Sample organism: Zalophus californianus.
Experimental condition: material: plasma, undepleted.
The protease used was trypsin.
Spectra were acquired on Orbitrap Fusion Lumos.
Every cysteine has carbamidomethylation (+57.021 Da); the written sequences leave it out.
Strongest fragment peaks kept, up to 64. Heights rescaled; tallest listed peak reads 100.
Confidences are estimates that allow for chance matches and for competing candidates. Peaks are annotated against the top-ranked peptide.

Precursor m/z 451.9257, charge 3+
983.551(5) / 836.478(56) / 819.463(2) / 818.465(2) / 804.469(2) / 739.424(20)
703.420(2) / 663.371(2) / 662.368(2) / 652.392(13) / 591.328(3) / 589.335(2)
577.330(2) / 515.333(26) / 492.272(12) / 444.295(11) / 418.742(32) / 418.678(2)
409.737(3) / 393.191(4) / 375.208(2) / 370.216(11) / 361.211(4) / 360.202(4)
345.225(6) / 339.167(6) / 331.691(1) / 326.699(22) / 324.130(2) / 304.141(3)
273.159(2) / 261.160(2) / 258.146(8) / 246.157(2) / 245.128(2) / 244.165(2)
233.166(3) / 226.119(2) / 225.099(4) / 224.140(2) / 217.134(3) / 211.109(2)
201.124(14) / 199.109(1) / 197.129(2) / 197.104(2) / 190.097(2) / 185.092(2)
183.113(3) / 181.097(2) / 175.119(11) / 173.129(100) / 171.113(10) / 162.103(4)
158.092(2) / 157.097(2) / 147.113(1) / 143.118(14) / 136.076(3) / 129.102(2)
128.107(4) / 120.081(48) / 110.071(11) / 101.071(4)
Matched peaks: {"y1+ +R": 175.119, "y2+ +A": 246.157, "y3+ +V": 345.225, "y4+ +V": 444.295, "y5+ +A": 515.333, "y6+ +H": 652.392, "y6++": 326.699, "y7+ +S": 739.424, "y7++": 370.216, "y8+ +P": 836.478, "y8++": 418.742, "y9+ +F": 983.551, "y9++": 492.272, "y11++ +GL": 577.330, "b2+ +SL": 201.124, "b3+ +G": 258.146, "y1-NH3+": 158.092, "y7-H2O++": 361.211, "y8-H2O+": 818.465, "y8-H2O++": 409.737, "b2-H2O+": 183.113, "a2+": 173.129, "internal LG-CO": 143.118, "internal PS-CO": 157.097, "internal LG": 171.113, "internal PS": 185.092, "internal SH-CO": 197.104, "internal FP-CO": 217.134, "internal SH": 225.099, "internal LF-CO": 233.166, "internal FP": 245.128, "internal LF": 261.160, "internal PSHA": 393.191, "internal PSHAVV": 591.328, "Imm-H": 110.071, "Imm-F": 120.081, "y8-H2O+ 13C": 819.463}
Peptide: SLGLFPSHAVVAR, 99%
Modified residues: none; Molecular formula: C62H100N18O16; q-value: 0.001; Protein: Inhibitor of carbonic anhydrase isoform X1 (LOC113916746, A0A6J2C7W4); Protein positions: 265-277; Organism: Zalophus californianus; Measured neutral mass: 1352.755 Da; Cleavage: one end was not made by the enzyme; Order taken from the database: S1-L2